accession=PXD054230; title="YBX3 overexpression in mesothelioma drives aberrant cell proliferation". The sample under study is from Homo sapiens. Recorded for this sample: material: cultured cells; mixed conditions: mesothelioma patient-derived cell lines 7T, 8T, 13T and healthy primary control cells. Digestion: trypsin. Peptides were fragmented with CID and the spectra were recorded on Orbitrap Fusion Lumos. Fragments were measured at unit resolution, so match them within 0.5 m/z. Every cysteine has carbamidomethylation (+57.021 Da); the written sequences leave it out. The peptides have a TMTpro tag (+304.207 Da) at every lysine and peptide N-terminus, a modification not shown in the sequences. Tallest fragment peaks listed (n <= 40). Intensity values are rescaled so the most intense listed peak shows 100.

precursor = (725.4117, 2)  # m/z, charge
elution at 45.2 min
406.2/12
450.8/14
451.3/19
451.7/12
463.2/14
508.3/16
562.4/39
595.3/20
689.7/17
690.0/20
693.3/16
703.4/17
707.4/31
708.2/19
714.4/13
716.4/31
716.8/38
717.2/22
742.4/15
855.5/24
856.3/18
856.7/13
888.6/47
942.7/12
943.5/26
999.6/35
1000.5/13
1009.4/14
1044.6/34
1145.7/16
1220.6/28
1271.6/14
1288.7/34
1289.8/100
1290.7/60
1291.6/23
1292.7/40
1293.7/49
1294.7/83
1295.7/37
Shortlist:
1. TTSNFSGK - 99%
PTMs: only the fixed ones
Chemical formula: C51[13C]14H106N12[15N]4O20
Calculated mass: 1448.8120 Da
Precursor mass error: -2.2 ppm
Explained intensity: 23%
Bonds covered: 6 of 7
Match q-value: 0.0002
From protein: Ribosome quality control complex subunit NEMF (NEMF, O60524)
Taxon: Homo sapiens
Precursor neutral mass: 1448.809 Da
Residues whose order the peaks leave open: S3-N4
Ion assignments: {"451.3": "y1", "508.3": "y2", "595.3": "y3", "742.4": "y4", "943.5": "y6", "1044.6": "y7", "406.2": "b1", "855.5": "b5", "999.6": "b7", "716.8": "prec-H2O²⁺", "1000.5": "b7 isotope"}